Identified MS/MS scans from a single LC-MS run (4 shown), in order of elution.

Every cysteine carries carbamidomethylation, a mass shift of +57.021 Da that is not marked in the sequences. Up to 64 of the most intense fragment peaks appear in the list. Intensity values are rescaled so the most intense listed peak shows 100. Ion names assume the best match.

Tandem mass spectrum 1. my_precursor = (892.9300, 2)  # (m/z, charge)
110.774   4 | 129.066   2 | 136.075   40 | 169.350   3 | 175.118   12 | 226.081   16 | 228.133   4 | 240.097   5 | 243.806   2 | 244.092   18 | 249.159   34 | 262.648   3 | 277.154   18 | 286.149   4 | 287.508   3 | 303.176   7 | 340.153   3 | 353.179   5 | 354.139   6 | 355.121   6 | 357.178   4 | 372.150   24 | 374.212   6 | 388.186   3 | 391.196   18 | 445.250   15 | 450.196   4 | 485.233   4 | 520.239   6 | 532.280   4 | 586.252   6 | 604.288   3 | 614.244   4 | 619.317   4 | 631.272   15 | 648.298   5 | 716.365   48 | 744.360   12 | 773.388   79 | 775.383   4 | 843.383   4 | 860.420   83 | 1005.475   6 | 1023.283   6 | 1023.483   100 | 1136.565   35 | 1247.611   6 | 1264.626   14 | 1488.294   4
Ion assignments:
- y1, 175.12
- y2, 303.18
- y3, 374.21
- y4, 445.25
- y5, 532.28
- y6, 619.32
- y7, 716.37
- y8, 773.39
- y9, 860.42
- y10, 1023.48
- y11, 1136.57
- y12, 1264.63
- b2, 277.15
- b3, 391.20
- b4, 520.24
- b5, 648.30
- y2-NH3, 286.15
- y10-H2O, 1005.48
- b5-NH3, 631.27
- b6-NH3, 744.36
- a2, 249.16
- int(NE-H2O), 226.08
- int(LN), 228.13
- int(NE), 244.09
- int(NEQ-H2O), 354.14
- int(LNE), 357.18
- int(NEQ), 372.15
- int(LNEQ), 485.23
- Y immonium, 136.08
Likeliest peptide: YLNEQLYSGPSSAAQR selected as M+1 (highly likely)
Elemental formula: C77H118N22O27
Stretches of unproven order: Y1-L2

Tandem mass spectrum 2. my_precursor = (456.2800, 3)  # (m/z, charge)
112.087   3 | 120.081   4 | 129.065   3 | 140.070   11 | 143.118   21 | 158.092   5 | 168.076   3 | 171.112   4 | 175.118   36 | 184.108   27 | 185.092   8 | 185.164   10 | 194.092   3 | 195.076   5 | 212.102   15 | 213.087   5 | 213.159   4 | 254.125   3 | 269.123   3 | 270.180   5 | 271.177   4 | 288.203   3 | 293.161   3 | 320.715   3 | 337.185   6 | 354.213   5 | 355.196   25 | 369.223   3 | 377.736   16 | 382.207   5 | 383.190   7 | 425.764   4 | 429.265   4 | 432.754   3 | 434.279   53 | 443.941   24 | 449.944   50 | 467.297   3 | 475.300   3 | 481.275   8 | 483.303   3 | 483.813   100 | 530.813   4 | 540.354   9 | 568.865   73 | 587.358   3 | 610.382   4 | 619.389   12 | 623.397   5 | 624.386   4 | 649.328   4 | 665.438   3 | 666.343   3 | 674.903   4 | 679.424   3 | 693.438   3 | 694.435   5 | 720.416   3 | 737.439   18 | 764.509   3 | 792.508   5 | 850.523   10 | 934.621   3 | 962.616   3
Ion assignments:
- y1, 175.12
- y2, 288.20
- y5^2, 320.72
- y6^2, 377.74
- y7^2, 434.28
- y8^2, 483.81
- y9^2, 540.35
- y10^2, 568.87
- y11^2, 619.39
- y1-NH3, 158.09
- y2-NH3, 271.18
- y4-NH3, 467.30
- y5-NH3, 623.40
- y6-NH3, 737.44
- y6-NH3^2, 369.22
- y7-NH3, 850.52
- y7-NH3^2, 425.76
- y8-NH3^2, 475.30
- y11-H2O^2, 610.38
- b2-H2O, 212.10
- b2-NH3, 213.09
- b3-H2O, 269.12
- b4-H2O, 382.21
- b4-NH3, 383.19
- b5-H2O, 481.28
- b8-H2O^2, 432.75
- b10-H2O^2, 530.81
- b11-H2O^2, 587.36
- precursor-H2O^3, 449.94
- int(GI-CO), 143.12
- int(GI), 171.11
- int(IV-CO), 185.16
- int(IV), 213.16
- int(GIV), 270.18
- int(VLNR), 483.30
- R-NH3 immonium, 112.09
Likeliest peptide: QTGIVLNRPVLR selected as M+1 (highly likely)
Elemental formula: C60H108N20O16
Stretches of unproven order: R8-V10

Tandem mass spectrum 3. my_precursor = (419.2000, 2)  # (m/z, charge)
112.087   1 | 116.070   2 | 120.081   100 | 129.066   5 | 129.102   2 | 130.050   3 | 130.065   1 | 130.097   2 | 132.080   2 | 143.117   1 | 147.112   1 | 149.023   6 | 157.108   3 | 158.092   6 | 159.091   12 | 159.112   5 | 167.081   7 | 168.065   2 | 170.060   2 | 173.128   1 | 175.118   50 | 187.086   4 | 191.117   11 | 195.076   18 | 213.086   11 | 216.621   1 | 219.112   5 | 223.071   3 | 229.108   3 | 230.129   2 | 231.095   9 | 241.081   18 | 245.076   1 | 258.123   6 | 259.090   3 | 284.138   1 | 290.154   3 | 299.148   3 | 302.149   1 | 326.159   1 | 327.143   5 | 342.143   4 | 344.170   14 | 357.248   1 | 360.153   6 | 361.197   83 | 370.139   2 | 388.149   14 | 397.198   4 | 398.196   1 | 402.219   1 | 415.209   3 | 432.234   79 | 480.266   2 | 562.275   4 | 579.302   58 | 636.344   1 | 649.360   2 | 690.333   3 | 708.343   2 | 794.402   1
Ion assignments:
- y1, 175.12
- y2, 361.20
- y3, 432.23
- y4, 579.30
- y4^2, 290.15
- y5, 708.34
- b2, 259.09
- y1-H2O, 157.11
- y1-NH3, 158.09
- y2-NH3, 344.17
- y3-NH3, 415.21
- y4-NH3, 562.28
- b2-H2O, 241.08
- b3-H2O, 388.15
- a2, 231.10
- int(FA-CO), 191.12
- int(FA), 219.11
- int(AW-CO), 230.13
- int(AW), 258.12
- R-NH3 immonium, 112.09
- F immonium, 120.08
- W immonium, 159.09
Likeliest peptide: EQ[Deamidated]FAWR (highly likely)
Elemental formula: C39H52N10O11
Stretches of unproven order: none

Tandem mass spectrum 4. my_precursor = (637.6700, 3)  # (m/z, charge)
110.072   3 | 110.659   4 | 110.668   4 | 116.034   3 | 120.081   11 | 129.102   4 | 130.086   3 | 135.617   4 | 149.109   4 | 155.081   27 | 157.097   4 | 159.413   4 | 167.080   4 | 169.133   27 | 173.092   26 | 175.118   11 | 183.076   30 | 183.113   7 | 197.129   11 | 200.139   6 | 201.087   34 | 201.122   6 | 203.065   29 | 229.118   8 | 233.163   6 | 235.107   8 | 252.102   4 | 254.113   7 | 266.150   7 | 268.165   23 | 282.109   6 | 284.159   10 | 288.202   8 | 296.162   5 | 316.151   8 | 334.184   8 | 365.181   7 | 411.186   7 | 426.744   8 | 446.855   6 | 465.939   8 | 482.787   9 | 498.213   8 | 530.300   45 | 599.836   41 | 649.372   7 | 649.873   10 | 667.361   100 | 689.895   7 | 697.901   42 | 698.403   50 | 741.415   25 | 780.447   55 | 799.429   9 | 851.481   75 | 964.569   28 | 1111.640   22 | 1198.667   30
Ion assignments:
- y1, 175.12
- y2, 288.20
- y4, 530.30
- y5, 667.36
- y5^2, 334.18
- y6, 780.45
- y7, 851.48
- y8, 964.57
- y8^2, 482.79
- y9, 1111.64
- y10, 1198.67
- y10^2, 599.84
- y11^2, 649.37
- y12^2, 697.90
- y13^2, 741.42
- b2, 201.09
- b2-H2O, 183.08
- b3-H2O, 296.16
- b4-H2O, 411.19
- b5-H2O, 498.21
- a2, 173.09
- int(PV-CO), 169.13
- int(PV), 197.13
- int(ID-CO), 201.12
- int(DS), 203.07
- int(ID), 229.12
- int(SF), 235.11
- int(SPV-H2O), 266.15
- int(SPV), 284.16
- int(IDS), 316.15
- H immonium, 110.07
- F immonium, 120.08
- y11^2 iso1, 649.87
- y12^2 iso1, 698.40
Likeliest peptide: EAIDSPVSFLALHNQIR selected as M+1 (highly likely)
Elemental formula: C85H136N24O26
Stretches of unproven order: E1-A2, I3-D4, N14-Q15

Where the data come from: The sample was sourced from Homo sapiens. The proteins were cleaved with trypsin. Ions fragmented via HCD.